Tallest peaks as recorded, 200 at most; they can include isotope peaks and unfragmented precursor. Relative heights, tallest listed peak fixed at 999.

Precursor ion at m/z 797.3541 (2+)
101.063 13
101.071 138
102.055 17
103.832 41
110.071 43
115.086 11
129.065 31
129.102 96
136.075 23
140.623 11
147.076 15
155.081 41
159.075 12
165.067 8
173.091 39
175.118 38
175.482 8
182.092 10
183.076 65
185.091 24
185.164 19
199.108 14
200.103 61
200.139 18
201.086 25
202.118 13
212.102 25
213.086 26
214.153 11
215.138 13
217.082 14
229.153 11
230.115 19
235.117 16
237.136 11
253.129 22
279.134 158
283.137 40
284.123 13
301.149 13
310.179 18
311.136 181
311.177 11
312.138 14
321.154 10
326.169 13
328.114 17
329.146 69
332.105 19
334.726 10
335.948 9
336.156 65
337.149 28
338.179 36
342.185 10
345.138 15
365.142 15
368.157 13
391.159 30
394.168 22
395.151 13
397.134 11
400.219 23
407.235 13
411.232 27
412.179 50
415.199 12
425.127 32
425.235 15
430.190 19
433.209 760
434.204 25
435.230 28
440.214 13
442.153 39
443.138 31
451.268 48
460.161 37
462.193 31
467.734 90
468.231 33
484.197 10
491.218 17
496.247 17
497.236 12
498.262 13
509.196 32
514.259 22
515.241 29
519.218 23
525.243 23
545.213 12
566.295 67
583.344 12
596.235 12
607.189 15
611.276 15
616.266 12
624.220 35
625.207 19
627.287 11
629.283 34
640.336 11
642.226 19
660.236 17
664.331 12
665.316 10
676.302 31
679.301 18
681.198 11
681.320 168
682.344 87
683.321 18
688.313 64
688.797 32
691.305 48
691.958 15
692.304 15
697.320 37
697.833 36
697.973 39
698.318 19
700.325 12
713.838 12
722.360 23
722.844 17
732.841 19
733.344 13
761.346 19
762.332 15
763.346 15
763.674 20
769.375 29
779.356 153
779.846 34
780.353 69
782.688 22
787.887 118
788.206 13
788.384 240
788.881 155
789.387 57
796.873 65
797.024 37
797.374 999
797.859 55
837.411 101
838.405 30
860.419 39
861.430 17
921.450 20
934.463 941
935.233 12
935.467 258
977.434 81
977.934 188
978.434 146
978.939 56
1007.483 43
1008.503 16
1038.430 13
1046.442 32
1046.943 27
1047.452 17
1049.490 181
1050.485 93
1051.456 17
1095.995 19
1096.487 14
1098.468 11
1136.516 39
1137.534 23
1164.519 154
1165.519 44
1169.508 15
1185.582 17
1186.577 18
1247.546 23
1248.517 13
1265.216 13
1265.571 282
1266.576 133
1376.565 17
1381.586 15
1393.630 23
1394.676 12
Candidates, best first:
#1 EAQTDDPGVDDIYR (99%)
Mods: none; Molecular formula: C66H100N18O28; Monoisotopic mass: 1592.6954 Da; Precursor mass error: -1.1 ppm; Share of listed intensity explained: 39%; Bonds covered: 12 of 13; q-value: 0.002; Measured neutral mass: 1592.694 Da
Fragment matches: 101.071: imm. Q, 102.055: a1, 136.075: imm. Y, 155.081: PG internal, 173.091: a2, 175.118: y1, 183.076: b2-H2O, 185.091: DP-CO internal, 200.103: AQ internal, 201.086: b2, 202.118: QT-CO internal, 212.102: QT-H2O internal, 213.086: DP internal, 217.082: TD internal, 230.115: QT internal, 301.149: a3, 311.136: b3-H2O, 312.138: b3-H2O iso1, 321.154: y2-NH3, 328.114: DDP internal, 329.146: b3, 338.179: y2, 345.138: QTD internal, 412.179: b4-H2O, 430.190: b4, 451.268: y3, 467.734: y8^2+, 525.243: y9^2+, 545.213: b5, 566.295: y4, 642.226: b6-H2O, 660.236: b6, 681.320: y5, 688.313: y12-H2O^2+, 688.797: y12-NH3^2+, 697.320: y12^2+, 732.841: y13^2+, 733.344: y13^2+ iso1, 837.411: y7, 934.463: y8, 935.467: y8 iso1, 1049.490: y9, 1050.485: y9 iso1, 1164.519: y10, 1165.519: y10 iso1, 1247.546: y11-H2O, 1248.517: y11-NH3, 1265.571: y11, 1266.576: y11 iso1, 1393.630: y12

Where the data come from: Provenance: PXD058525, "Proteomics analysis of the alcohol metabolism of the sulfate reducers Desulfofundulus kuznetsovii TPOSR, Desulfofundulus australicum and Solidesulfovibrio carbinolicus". The sample: organism: Desulfofundulus kuznetsovii; strain: TPOSR; material: cells; genotype: wild type; treatment: electron donor: lactate (control); dose: 20 mM; time: mid-exponential phase; setting: 55 °C. Protease used: trypsin. Measured on Orbitrap Exploris 480 (HCD).